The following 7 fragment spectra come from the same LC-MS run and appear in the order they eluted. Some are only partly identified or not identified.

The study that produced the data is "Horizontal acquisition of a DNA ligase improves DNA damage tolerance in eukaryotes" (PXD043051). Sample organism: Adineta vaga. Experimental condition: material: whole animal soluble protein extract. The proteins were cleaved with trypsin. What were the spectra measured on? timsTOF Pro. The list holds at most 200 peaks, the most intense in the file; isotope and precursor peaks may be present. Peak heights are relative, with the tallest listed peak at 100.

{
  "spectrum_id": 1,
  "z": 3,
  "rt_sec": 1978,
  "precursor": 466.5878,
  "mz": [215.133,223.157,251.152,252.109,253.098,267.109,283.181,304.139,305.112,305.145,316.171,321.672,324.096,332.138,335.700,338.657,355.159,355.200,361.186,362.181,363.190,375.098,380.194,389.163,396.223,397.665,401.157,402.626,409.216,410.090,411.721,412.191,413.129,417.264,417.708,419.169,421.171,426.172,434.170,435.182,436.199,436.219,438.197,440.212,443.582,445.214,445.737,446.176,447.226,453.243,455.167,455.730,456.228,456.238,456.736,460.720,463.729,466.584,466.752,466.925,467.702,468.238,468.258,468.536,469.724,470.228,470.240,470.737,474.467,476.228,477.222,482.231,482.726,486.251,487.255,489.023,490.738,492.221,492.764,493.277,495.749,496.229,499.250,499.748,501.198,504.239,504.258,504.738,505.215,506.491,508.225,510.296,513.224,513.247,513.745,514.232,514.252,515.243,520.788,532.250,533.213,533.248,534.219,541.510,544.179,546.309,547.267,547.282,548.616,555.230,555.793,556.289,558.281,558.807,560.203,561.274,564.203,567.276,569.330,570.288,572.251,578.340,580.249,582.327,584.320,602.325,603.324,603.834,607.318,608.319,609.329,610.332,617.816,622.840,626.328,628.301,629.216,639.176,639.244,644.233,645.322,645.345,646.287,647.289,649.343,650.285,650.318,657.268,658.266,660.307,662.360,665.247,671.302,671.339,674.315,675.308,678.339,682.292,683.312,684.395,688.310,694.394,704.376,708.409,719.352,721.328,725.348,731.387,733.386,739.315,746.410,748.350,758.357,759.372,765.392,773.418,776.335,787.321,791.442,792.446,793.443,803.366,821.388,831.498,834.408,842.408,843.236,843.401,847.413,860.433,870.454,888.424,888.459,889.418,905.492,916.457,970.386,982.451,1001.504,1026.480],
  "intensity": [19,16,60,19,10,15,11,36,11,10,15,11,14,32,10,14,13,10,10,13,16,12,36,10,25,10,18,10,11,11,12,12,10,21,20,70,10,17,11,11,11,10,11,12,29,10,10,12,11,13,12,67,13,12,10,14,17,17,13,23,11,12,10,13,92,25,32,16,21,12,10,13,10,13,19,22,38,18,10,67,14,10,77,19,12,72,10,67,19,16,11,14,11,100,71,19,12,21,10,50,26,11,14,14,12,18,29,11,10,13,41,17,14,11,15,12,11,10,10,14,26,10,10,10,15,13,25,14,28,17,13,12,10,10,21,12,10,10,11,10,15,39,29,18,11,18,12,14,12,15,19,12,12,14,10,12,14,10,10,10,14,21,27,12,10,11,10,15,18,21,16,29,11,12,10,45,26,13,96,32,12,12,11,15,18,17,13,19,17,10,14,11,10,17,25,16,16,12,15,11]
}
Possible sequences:
- HLEINPD(-h2o)HSIIK (moderate)
- HLEINPDHS(-h2o)IIK (very weak)
Assignments for the first candidate: 513.247 [b9 2+] | 791.442 [y7] | 469.724 [b8 2+] | 504.239 [b9-H2O 2+] | 513.745 [b9 2+ isotope] | 419.169 [int(PD(-h2o)HS)] | 493.277 [b4] | 504.738 [b9-H2O 2+ isotope] | 251.152 [b2] | 532.250 [int(PD(-h2o)HSI)] | 773.418 [y7-H2O] | 380.194 [b3] | 332.138 [int(PD(-h2o)H)] | 792.446 [y7 isotope] | 607.318 [b5] | 704.376 [b6] | 905.492 [y8] | 396.223 [y7 2+] | 470.228 [b8 2+ isotope] | 694.394 [y6] | 626.328 [b11 2+] | 608.319 [b5 isotope] | 223.157 [a2] | 460.720 [b8-H2O 2+] | 362.181 [b3-H2O] | 453.243 [y8 2+] | 514.252 [b9 2+ 2nd isotope] | 561.274 [b10-NH3 2+] | 793.443 [y7 2nd isotope] | 446.176 [int(NPD(-h2o)H)] | 888.459 [y8-NH3] | 617.816 [b11-NH3 2+]

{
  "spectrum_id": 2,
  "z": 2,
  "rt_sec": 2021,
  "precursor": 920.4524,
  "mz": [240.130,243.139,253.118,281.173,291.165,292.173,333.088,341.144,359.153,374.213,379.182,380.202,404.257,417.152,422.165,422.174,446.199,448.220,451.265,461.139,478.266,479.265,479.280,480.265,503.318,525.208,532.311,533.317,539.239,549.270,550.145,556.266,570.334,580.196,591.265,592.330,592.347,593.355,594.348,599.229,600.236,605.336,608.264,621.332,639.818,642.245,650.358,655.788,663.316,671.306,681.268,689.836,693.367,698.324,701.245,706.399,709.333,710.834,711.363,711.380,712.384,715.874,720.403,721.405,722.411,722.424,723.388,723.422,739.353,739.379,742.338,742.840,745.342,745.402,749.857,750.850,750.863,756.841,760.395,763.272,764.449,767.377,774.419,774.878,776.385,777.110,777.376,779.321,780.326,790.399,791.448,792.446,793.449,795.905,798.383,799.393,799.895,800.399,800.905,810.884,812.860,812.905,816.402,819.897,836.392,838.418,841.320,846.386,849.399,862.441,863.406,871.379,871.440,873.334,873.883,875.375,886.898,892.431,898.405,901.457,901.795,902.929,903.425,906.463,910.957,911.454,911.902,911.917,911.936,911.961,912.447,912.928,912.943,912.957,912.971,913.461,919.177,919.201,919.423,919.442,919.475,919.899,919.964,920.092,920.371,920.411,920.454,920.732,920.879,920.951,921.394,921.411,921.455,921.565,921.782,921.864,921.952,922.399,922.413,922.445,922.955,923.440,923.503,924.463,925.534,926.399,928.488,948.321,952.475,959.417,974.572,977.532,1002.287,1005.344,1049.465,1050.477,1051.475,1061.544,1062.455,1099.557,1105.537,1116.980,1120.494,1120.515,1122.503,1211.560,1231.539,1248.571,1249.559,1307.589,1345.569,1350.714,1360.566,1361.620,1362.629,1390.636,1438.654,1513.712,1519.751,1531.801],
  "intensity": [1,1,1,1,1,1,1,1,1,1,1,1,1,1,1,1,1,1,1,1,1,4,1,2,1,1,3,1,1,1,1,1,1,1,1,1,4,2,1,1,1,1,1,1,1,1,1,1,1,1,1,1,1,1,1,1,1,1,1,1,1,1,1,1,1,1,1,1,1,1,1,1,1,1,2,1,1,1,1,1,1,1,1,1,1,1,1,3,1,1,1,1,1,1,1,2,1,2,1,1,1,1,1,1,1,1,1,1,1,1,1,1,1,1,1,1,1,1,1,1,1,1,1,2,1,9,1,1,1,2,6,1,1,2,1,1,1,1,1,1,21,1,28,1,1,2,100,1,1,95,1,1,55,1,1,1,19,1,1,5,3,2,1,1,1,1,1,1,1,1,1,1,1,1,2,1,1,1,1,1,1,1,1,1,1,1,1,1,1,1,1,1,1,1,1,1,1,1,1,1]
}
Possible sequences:
- EIVHLQAGQ(deam)C(cam)GNQIGSK (weak)
- EIVHIQAGQ(deam)C(cam)GNQIGSK (weak)
- EIVHLQAGQC(cam)GN(deam)QIGSK (very weak)
Assignments for the first candidate: 920.454 [parent 2+] | 920.951 [parent 2+ isotope] | 921.455 [parent 2+ 2nd isotope] | 911.454 [parent-H2O 2+] | 592.347 [b5] | 479.265 [b4] | 532.311 [y5] | 593.355 [b5 isotope] | 749.857 [y14 2+] | 1049.465 [y10] | 799.393 [y15 2+] | 480.265 [b4 isotope] | 720.403 [b6] | 791.448 [b7] | 846.386 [y8-NH3] | 911.936 [parent-NH3 2+] | 1231.539 [y12-NH3] | 799.895 [y15 2+ isotope] | 404.257 [y4] | 792.446 [b7 isotope] | 451.265 [a4] | 1050.477 [y10 isotope] | 790.399 [y15-H2O 2+] | 863.406 [y8] | 1248.571 [y12] | 793.449 [b7 2nd isotope] | 1120.515 [y11] | 243.139 [b2] | 774.419 [b7-NH3] | 533.317 [y5 isotope] | 721.405 [b6 isotope] | 291.165 [y3] | 1051.475 [y10 2nd isotope]

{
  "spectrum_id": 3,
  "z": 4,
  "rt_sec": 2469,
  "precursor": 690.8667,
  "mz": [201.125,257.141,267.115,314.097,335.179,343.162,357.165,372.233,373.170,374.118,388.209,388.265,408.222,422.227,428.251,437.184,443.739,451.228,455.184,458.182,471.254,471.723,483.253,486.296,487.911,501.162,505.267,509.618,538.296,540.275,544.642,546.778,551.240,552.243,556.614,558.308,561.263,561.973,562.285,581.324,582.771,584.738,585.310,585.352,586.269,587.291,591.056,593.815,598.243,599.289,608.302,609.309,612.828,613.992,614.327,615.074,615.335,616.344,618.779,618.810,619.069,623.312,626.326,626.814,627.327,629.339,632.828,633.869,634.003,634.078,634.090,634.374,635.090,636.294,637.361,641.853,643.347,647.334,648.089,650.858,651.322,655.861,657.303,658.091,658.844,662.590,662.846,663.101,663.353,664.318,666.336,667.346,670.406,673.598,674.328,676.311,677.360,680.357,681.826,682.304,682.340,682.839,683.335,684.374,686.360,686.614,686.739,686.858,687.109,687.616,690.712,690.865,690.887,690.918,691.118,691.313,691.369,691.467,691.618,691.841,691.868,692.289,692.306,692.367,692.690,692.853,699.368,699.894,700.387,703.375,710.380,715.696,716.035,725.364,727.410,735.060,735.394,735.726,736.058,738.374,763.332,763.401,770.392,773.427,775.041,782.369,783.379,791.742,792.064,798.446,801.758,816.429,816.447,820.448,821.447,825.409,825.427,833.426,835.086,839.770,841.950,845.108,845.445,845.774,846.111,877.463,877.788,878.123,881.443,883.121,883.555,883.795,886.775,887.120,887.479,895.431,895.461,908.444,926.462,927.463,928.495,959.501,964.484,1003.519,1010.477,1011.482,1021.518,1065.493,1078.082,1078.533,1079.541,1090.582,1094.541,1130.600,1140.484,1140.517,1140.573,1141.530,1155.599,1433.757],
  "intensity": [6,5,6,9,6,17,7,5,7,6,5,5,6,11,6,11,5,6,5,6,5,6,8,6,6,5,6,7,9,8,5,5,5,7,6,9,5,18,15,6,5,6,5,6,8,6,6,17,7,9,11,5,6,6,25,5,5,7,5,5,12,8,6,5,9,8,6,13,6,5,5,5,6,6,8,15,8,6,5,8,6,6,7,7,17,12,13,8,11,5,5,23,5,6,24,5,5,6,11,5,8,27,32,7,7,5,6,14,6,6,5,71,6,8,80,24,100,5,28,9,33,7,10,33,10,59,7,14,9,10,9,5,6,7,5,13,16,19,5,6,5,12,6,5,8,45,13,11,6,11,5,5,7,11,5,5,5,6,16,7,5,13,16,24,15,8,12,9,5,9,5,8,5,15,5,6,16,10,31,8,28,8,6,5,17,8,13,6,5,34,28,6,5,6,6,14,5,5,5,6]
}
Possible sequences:
- LNSKDD(me)RPVFLVFHGGSGSTKDEIK (weak)
- LNSKD(me)DRPVFLVFHGGSGSTKDEIK (very weak)
- LNSKDDR(me)PVFLVFHGGSGSTKDEIK (very weak)
- LNSK(me)DDRPVFLVFHGGSGSTKDEIK (very weak)
Assignments for the first candidate: 691.369 [parent 4+ 2nd isotope] | 691.118 [parent 4+ isotope] | 690.865 [parent 4+] | 1078.533 [y11] | 691.618 [parent 4+ 3rd isotope] | 1079.541 [y11 isotope] | 845.774 [y23 3+ 2nd isotope] | 735.726 [y20 3+ 2nd isotope] | 593.815 [b10 2+] | 845.445 [y23 3+ isotope] | 735.394 [y20 3+ isotope] | 641.853 [b11-NH3 2+] | 846.111 [y23 3+ 3rd isotope] | 699.894 [b12 2+] | 662.846 [y24 4+ isotope] | 1021.518 [y10] | 845.108 [y23 3+] | 735.060 [y20 3+] | 662.590 [y24 4+] | 820.448 [y7] | 608.302 [y12 2+] | 422.227 [b7 2+] | 663.353 [y24 4+ 3rd isotope] | 681.826 [y13 2+] | 599.289 [y12-H2O 2+] | 883.121 [y24 3+] | 959.501 [y18 2+] | 877.463 [y8] | 663.101 [y24 4+ 2nd isotope] | 540.275 [b5-H2O] | 686.360 [parent-H2O 4+] | 964.484 [y9] | 833.426 [b14-NH3 2+] | 487.911 [y14 3+] | 825.427 [b7-H2O] | 841.950 [b14 2+] | 773.427 [b13 2+] | 585.310 [b10-NH3 2+] | 736.058 [y20 3+ 3rd isotope] | 1003.519 [y10-H2O] | 634.078 [y23 4+] | 686.614 [parent-NH3 4+] | 821.447 [y7 isotope]

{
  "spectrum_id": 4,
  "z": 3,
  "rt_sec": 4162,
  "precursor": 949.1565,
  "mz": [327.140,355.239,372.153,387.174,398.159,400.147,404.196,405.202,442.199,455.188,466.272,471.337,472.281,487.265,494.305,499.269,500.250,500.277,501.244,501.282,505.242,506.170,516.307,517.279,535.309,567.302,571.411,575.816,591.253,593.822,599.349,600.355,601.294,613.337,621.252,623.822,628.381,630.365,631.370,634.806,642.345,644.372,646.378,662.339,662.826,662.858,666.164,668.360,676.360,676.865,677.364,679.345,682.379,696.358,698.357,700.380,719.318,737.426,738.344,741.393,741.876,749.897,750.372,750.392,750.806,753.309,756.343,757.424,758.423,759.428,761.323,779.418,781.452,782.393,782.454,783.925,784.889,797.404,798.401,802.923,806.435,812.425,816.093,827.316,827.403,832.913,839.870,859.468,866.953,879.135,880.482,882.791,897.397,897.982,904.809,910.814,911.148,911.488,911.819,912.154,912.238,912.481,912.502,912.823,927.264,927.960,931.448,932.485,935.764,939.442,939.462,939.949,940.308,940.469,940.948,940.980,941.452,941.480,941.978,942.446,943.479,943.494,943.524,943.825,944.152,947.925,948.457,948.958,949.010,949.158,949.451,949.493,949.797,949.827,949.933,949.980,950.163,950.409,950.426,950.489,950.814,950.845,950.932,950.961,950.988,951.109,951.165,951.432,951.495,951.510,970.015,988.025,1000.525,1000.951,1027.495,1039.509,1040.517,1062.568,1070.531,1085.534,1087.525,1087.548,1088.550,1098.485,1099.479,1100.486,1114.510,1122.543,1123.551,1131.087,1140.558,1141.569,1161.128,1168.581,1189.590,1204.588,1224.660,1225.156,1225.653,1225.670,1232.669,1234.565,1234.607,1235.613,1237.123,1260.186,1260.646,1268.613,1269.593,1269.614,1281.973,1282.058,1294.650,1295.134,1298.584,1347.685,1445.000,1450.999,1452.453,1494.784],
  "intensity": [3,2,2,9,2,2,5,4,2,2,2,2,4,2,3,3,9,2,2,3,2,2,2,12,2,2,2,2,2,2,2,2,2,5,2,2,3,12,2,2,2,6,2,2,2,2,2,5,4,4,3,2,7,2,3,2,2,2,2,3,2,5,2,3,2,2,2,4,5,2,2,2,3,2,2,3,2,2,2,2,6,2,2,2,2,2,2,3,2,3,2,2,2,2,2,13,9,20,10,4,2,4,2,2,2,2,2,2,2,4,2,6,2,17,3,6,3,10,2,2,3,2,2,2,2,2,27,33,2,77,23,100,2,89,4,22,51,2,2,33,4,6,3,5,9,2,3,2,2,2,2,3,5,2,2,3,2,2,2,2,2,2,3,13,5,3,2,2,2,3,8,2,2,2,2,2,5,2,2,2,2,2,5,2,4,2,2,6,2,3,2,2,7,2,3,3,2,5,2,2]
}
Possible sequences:
- DPNAPK(cam)RPLSAFFLFSQDERPDIK (very weak)
Assignments: 949.493 [parent 3+ isotope] | 949.827 [parent 3+ 2nd isotope] | 949.158 [parent 3+] | 950.163 [parent 3+ 3rd isotope] | 806.435 [b14 2+] | 1224.660 [y20 2+] | 1000.525 [y8] | 749.897 [b13 2+] | 1234.607 [y10] | 676.865 [b12 2+ isotope] | 757.424 [y6] | 676.360 [b12 2+] | 472.281 [y4] | 750.392 [b13 2+ isotope] | 677.364 [b12 2+ 2nd isotope] | 1347.685 [y11] | 628.381 [y5] | 741.393 [b13-NH3 2+] | 943.479 [parent-NH3 3+] | 567.302 [b10 2+] | 1087.548 [y9] | 1260.186 [y21 2+] | 812.425 [y13-H2O 2+] | 1225.653 [y20 2+ 2nd isotope] | 1225.156 [y20 2+ isotope] | 1494.784 [y12] | 662.339 [b6-H2O] | 1070.531 [y9-NH3] | 593.822 [b11-H2O 2+] | 1235.613 [y10 isotope]

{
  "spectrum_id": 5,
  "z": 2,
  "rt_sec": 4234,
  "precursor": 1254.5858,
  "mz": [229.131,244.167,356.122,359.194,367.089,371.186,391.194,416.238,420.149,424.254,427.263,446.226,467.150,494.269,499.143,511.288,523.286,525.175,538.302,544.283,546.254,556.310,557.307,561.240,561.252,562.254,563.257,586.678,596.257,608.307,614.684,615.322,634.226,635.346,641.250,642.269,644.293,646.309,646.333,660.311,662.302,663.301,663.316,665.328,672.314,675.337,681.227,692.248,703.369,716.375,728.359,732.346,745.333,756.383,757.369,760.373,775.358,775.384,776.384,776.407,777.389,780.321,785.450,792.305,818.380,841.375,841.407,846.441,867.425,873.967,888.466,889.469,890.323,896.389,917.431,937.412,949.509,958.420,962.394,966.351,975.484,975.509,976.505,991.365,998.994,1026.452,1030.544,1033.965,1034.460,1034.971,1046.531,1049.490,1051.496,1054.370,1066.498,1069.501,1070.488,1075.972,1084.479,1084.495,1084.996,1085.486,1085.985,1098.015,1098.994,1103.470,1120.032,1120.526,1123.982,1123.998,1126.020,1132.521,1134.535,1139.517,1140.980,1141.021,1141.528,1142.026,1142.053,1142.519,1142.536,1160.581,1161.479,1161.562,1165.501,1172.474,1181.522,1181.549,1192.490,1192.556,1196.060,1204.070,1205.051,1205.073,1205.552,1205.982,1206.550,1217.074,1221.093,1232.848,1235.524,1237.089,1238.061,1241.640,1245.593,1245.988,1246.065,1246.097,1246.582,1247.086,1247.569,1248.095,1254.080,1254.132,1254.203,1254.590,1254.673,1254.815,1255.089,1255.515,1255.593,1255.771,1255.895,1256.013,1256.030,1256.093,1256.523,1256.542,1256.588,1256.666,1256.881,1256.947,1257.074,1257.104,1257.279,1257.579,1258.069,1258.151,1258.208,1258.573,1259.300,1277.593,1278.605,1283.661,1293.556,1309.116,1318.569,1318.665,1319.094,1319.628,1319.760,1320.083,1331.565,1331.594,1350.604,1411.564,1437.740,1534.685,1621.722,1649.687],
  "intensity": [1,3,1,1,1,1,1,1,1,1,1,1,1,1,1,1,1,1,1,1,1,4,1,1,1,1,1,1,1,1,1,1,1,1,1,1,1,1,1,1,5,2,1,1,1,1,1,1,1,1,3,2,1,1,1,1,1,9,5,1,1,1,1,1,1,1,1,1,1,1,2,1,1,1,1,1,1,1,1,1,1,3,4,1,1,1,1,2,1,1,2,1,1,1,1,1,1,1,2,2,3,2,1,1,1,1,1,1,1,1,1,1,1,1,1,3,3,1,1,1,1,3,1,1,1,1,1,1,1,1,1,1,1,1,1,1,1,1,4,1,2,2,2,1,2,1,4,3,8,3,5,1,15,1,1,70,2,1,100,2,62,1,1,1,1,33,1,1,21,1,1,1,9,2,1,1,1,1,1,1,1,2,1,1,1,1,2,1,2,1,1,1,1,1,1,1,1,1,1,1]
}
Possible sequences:
- VQLTNN(deam)GNDDYINASIITDSDPK (strong)
Monoisotopic mass: 2507.1664 Da
Cleavages seen: 17 of 22
Assignments: 1255.089 [parent 2+ isotope] | 1254.590 [parent 2+] | 1255.593 [parent 2+ 2nd isotope] | 775.384 [y7] | 662.302 [y6] | 776.384 [y7 isotope] | 556.310 [b5] | 1246.065 [parent-NH3 2+] | 1141.021 [y21 2+] | 244.167 [y2] | 1246.097 [parent-H2O 2+ isotope] | 1160.581 [y11] | 1141.528 [y21 2+ isotope] | 728.359 [b7] | 975.509 [y9] | 888.466 [y8] | 1245.593 [parent-H2O 2+] | 1046.531 [y10] | 1084.479 [y20 2+] | 663.301 [y6 isotope] | 1033.965 [y19 2+] | 1235.524 [b11] | 359.194 [y3] | 1034.971 [y19 2+ 2nd isotope] | 889.469 [y8 isotope] | 1142.519 [y21 2+ 3rd isotope] | 1034.460 [y19 2+ isotope] | 757.369 [y7-H2O] | 424.254 [b4-H2O] | 1132.521 [y21-NH3 2+] | 446.226 [y4] | 777.389 [y7 2nd isotope] | 1205.073 [y22 2+] | 644.293 [y6-H2O] | 538.302 [b5-H2O] | 561.252 [y5] | 1142.536 [y21 2+ 3rd isotope] | 1075.972 [y20-NH3 2+] | 1142.026 [y21 2+ 2nd isotope] | 1331.565 [b12-NH3] | 1196.060 [y22-H2O 2+]

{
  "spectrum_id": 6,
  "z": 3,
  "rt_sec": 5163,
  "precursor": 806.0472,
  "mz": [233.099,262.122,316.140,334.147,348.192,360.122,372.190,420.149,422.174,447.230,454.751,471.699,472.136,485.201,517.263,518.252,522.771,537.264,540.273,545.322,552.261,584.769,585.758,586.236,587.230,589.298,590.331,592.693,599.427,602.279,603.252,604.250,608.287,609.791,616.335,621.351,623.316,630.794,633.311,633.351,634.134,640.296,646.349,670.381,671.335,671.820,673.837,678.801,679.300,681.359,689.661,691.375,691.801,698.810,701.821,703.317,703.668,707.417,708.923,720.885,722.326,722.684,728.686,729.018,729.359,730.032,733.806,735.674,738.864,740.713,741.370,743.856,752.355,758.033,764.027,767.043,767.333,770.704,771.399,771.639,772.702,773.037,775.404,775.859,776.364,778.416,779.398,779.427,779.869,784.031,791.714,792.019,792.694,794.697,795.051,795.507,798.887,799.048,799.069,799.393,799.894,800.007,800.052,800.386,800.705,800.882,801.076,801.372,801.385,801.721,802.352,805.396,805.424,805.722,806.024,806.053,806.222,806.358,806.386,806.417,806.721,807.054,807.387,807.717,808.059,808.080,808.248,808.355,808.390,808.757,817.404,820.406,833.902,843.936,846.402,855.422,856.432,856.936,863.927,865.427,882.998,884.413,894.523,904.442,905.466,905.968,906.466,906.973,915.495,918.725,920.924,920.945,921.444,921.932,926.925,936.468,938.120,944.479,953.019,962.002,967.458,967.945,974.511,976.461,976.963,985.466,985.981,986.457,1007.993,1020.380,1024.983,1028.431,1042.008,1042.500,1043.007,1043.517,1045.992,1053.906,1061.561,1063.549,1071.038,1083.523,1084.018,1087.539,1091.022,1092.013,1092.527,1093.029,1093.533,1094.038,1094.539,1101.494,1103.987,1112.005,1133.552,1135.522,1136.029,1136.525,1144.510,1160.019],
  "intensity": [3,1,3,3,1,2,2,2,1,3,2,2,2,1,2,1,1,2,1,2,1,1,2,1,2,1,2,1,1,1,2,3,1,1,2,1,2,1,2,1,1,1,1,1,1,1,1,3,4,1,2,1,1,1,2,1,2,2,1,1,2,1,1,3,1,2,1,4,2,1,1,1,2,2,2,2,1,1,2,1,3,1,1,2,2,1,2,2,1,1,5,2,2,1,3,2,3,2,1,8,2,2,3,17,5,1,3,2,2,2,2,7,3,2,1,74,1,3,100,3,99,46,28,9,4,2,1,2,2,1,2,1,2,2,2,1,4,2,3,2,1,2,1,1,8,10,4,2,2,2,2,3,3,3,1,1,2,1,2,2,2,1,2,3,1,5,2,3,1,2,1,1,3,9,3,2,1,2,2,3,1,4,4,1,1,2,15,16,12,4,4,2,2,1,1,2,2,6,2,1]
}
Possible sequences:
- TMTLEDQIISANPVLEAYGNAK + a calcium ion in place of two protons (+37.947 Da) (site open) (very weak)
Assignments: 806.386 [parent 3+ isotope] | 806.721 [parent 3+ 2nd isotope] | 806.053 [parent 3+] | 807.054 [parent 3+ 3rd isotope] | 800.386 [parent-NH3 3+] | 1093.029 [y20 2+ isotope] | 1092.527 [y20 2+] | 1093.533 [y20 2+ 2nd isotope] | 985.466 [y18 2+] | 1094.038 [y20 2+ 3rd isotope] | 1084.018 [y20-H2O 2+ isotope] | 1083.523 [y20-H2O 2+] | 233.099 [b2] | 1042.008 [y19 2+] | 920.945 [y17 2+] | 976.461 [y18-H2O 2+] | 921.444 [y17 2+ isotope] | 729.018 [y20 3+ isotope] | 800.052 [parent-H2O 3+] | 334.147 [b3] | 447.230 [b4] | 1061.561 [y10] | 372.190 [y4-NH3] | 623.316 [y6] | 865.427 [y8] | 752.355 [y7] | 976.963 [y18-H2O 2+ isotope] | 522.771 [y10-NH3 2+] | 728.686 [y20 3+] | 729.359 [y20 3+ 2nd isotope]

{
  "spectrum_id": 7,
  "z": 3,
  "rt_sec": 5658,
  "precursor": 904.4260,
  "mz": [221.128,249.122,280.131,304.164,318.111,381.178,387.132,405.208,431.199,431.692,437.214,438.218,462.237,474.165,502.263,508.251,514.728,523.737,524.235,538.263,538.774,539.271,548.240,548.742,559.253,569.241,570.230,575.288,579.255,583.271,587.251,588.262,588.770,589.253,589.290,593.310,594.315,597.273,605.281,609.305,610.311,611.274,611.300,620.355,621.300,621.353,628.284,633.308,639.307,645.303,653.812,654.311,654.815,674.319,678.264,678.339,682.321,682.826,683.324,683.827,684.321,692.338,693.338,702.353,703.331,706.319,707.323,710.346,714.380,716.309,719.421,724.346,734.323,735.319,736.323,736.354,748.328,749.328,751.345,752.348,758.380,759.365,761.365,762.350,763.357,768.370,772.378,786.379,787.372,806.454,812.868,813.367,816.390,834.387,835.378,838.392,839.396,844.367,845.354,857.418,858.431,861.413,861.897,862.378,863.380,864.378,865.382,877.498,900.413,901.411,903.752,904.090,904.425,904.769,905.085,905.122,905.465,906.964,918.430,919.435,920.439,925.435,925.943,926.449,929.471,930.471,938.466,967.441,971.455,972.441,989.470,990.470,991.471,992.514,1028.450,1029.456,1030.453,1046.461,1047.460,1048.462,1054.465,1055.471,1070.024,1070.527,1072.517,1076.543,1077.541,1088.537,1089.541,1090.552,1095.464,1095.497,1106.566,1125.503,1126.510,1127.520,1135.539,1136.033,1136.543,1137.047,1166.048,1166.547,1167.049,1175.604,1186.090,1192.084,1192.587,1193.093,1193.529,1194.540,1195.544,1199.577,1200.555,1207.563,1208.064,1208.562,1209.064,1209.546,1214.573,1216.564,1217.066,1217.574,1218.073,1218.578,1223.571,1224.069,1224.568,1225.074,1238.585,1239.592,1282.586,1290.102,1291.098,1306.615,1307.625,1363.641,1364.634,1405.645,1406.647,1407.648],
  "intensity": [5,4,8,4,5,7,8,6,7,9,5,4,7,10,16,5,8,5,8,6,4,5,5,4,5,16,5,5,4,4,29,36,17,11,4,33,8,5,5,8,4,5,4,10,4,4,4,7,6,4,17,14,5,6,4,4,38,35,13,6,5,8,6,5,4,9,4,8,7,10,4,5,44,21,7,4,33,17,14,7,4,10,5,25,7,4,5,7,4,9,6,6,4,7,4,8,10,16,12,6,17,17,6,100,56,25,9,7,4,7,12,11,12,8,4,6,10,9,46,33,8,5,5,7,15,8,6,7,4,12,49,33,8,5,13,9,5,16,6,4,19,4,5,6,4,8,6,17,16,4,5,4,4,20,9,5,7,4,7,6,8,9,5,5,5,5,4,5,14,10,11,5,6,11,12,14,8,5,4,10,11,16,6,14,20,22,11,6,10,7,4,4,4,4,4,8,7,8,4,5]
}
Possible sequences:
- C(cam)PESLFQPSFLGMEVAGIHETTFN (strong)
Monoisotopic mass: 2710.2407 Da
Cleavages seen: 19 of 23
Assignments: 862.378 [b7] | 863.380 [b7 isotope] | 989.470 [y9] | 918.430 [y8] | 734.323 [b6] | 990.470 [y9 isotope] | 748.328 [y6] | 919.435 [y8 isotope] | 587.251 [b5] | 864.378 [b7 2nd isotope] | 1088.537 [y10] | 861.413 [y7] | 749.328 [y6 isotope] | 1046.461 [b9] | 1217.574 [b22 2+ 2nd isotope] | 1089.541 [y10 isotope] | 844.367 [b7-H2O] | 569.241 [b5-H2O] | 1208.562 [b22-H2O 2+ 2nd isotope] | 751.345 [y14-NH3 2+] | 1193.529 [b10] | 1028.450 [b9-H2O] | 845.354 [b7-NH3] | 904.425 [parent 3+] | 972.441 [y9-NH3] | 1208.064 [b22-H2O 2+ isotope] | 1217.066 [b22 2+ isotope] | 1195.544 [b10 2nd isotope] | 1207.563 [b22-H2O 2+] | 1194.540 [b10 isotope] | 716.309 [b6-H2O] | 474.165 [b4] | 1216.564 [b22 2+] | 1166.547 [b21 2+ isotope] | 1029.456 [b9-H2O isotope] | 865.382 [b7 3rd isotope] | 1405.645 [y13] | 1209.064 [b22-H2O 2+ 3rd isotope] | 991.471 [y9 2nd isotope] | 387.132 [b3] | 609.305 [y11 2+] | 920.439 [y8 2nd isotope] | 1166.048 [b21 2+] | 1363.641 [b12] | 280.131 [y2] | 381.178 [y3] | 633.308 [int(PSFLGM)] | 1364.634 [b12 isotope] | 431.199 [int(LGME)] | 926.449 [y17 2+ 2nd isotope] | 834.387 [a7] | 901.411 [y8-NH3] | 1200.555 [y11-NH3] | 1047.460 [b9 isotope] | 1218.073 [b22 2+ 3rd isotope] | 925.435 [y17 2+] | 559.253 [a5] | 1030.453 [b9-H2O 2nd isotope] | 318.111 [int(GME)] | 702.353 [int(PESLFQ)] | 221.128 [int(TF-CO)] | 1407.648 [y13 2nd isotope] | 611.274 [y5] | 1199.577 [y11-H2O] | 925.943 [y17 2+ isotope] | 437.214 [int(GIHE)] | 1167.049 [b21 2+ 2nd isotope] | 1090.552 [y10 2nd isotope] | 1307.625 [b11 isotope] | 1306.615 [b11] | 703.331 [y13 2+] | 249.122 [int(TF)] | 1406.647 [y13 isotope] | 1048.462 [b9 2nd isotope] | 971.455 [y9-H2O] | 900.413 [y8-H2O] | 1290.102 [b23 2+]